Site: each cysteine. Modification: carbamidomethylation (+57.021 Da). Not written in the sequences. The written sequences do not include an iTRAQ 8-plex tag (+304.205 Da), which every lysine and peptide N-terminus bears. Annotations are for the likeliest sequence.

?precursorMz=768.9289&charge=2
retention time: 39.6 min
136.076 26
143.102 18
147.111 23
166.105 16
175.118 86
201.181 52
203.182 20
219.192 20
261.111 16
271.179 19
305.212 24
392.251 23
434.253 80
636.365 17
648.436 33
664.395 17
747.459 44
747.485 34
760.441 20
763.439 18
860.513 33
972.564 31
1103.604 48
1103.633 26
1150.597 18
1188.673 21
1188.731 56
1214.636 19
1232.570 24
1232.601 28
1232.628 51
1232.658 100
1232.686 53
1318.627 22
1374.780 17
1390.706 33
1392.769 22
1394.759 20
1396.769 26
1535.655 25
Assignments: 175.118 = y1; 972.564 = y8; 1103.604 = y9; 434.253 = b1; 1150.597 = b7; 271.179 = y2-NH3; 1232.628 = b8-NH3; 636.365 = a3; 305.212 = cleaved tag
Peptide call: EMVQNLMVLR (90%)
PTMs: only the fixed ones
Theoretical neutral mass: 1535.8471 Da
Order not fixed by the main ion series: V3-M7, V8-L9

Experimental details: The sample originates from Felis catus. For digestion, trypsin was used. Note that the instrument was TripleTOF 5600.